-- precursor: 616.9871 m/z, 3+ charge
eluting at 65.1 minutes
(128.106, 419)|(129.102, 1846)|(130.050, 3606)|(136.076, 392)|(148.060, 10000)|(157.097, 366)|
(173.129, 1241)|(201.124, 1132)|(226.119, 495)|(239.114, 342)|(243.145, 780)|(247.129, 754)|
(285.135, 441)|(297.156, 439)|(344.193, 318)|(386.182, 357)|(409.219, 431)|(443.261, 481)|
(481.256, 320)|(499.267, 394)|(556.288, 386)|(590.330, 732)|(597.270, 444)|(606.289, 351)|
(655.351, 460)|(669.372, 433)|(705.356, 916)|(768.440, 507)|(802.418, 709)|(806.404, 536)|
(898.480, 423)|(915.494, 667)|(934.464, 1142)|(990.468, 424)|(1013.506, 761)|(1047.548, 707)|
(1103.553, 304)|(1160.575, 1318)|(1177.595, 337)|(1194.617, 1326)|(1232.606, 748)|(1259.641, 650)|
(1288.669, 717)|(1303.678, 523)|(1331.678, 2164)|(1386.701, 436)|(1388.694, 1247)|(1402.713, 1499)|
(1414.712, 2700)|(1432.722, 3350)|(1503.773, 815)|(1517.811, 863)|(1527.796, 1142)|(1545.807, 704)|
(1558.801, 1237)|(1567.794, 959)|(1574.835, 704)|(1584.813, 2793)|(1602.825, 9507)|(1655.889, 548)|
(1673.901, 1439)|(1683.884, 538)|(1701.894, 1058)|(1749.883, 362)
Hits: {"VTNKFDTQLFHTIGVE": 0.99}
Modifications: none
Elemental formula: C84H129N21O26
Calculated mass: 1847.9418 Da
Mass error: -1.2 ppm
Bonds covered: 14 of 15
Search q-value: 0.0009
Protein match: Ras-related protein Rab-9A (RAB9A, P51151)
Residues: 28-43
Organism: Homo sapiens
Order taken from the database: N3-K4
Labelled peaks:
148.060  y1+
1602.825  b14+
130.050  y1-H2O+
1432.722  b12+
1584.813  b14-H2O+
1414.712  b12-H2O+
1331.678  b11+
129.102  internal GV-CO
1673.901  a15+
1194.617  b10+
1388.694  y12-H2O+
173.129  a2+
934.464  b8+
1527.796  b13-H2O+
201.124  b2+
1701.894  b15+
705.356  b6+
1517.811  a13+
243.145  internal NK
247.129  y2+
590.330  b5+
1047.548  b9+
1545.807  b13+
1574.835  a14+
915.494  y8+
1683.884  b15-H2O+
806.404  b7+
1303.678  a11+
443.261  b4+
285.135  internal FH
297.156  b3-H2O+
409.219  internal HTIG
499.267  internal LFHT
157.097  internal GV
1749.883  y15+
386.182  internal FHT
239.114  internal HT
1177.595  b10-NH3+
344.193  internal TNK

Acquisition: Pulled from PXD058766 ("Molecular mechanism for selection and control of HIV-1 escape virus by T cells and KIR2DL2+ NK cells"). The study covers Homo sapiens and Human immunodeficiency virus 1. Recorded for this sample: strain: CD4.221-C*12:02; material: B lymphoblastoid cells; treatment: HIV-1 NL4-3 PolV472A infection; genotype: virus Pol V472A mutant; time: 3 days post infection; extract: HLA class I peptides (W6/32 immunoprecipitation); fraction: even fraction pool. The workflow contained no protease digestion step. MS/MS acquired on Q Exactive HF.